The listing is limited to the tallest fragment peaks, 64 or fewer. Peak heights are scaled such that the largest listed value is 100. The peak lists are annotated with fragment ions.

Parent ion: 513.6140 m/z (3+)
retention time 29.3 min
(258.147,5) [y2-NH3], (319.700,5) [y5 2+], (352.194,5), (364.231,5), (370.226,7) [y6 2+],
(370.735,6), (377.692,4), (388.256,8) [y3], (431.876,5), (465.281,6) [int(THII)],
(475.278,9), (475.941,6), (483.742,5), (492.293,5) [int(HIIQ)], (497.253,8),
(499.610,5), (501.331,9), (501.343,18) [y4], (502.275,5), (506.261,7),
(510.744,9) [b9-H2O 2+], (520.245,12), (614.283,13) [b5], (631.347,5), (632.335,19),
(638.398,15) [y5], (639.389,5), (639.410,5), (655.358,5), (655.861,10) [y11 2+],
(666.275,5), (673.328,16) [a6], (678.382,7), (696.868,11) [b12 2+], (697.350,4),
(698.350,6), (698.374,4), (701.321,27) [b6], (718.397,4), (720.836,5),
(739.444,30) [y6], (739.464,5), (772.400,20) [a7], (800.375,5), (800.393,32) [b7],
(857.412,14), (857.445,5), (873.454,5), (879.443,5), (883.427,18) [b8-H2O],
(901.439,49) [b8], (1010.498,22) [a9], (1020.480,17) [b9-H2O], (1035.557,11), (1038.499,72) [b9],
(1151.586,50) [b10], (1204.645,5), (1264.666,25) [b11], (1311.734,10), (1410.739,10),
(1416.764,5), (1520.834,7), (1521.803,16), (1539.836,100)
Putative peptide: DLNRDSVTHIIQK, 99%
Error: -0.7 ppm
Matched intensity: 57%
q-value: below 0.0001

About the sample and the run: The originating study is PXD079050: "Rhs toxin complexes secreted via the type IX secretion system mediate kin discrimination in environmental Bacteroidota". Sample source (organism): Chryseobacterium nematophagum. Experimental condition: material: culture supernatant (secreted proteins); genotype: wild type; time: overnight culture; extract: TCA precipitation. Protease for the digest: trypsin. Which instrument? timsTOF HT.